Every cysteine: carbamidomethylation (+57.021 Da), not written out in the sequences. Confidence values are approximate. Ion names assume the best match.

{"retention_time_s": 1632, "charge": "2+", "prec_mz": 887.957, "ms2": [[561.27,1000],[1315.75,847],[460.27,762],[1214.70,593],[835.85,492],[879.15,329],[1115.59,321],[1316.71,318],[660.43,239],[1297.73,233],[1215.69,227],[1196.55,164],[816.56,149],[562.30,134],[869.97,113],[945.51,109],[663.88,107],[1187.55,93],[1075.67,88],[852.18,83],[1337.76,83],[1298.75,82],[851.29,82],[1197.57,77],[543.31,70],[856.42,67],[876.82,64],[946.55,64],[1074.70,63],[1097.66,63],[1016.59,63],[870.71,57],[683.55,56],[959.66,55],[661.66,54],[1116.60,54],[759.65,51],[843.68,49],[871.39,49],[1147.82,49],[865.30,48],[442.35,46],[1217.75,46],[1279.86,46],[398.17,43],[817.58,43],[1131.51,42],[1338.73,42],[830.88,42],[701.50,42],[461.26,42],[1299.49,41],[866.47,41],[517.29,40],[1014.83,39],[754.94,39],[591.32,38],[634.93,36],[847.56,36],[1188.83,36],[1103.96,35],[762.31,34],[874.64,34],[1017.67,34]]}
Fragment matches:
442.35	y4-H2O
460.27	y4
461.26	y4 M+1
517.29	b6
543.31	y5-H2O
561.27	y5
562.30	y5 M+1
660.43	y6
701.50	b8
816.56	y8
817.58	y8 M+1
879.15	p-H2O^2
945.51	y9
946.55	y9 M+1
1016.59	b11
1017.67	b11 M+1
1074.70	y10
1097.66	b12-H2O
1115.59	b12
1116.60	b12 M+1
1187.55	y11
1196.55	b13-H2O
1197.57	b13-H2O M+1
1214.70	b13
1215.69	b13 M+1
1297.73	b14-H2O
1298.75	b14-H2O M+1
1315.75	b14
1316.71	b14 M+1
Peptide: AVTASSALEEGVVTPDTK
Posterior probability: 99%
Close rivals: nothing close
Modified residues: none; Molecular formula: C75H127N19O30; Monoisotopic mass: 1773.8996 Da; Precursor neutral mass: 1773.899 Da; Order not fixed by the main ion series: A1-S6, P15-K18

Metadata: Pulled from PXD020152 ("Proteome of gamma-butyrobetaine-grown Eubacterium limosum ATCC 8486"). The sample derives from Eubacterium limosum. Conditions of this sample: strain: ATCC 8486; genome: CP019962.1; material: cells; treatment: gamma-butyrobetaine as growth substrate; dose: 50 mM; medium: defined anaerobic low salt medium. Enzyme: trypsin. Tandem mass spectra were obtained on Orbitrap Fusion. Fragment m/z values are accurate only to about 0.5.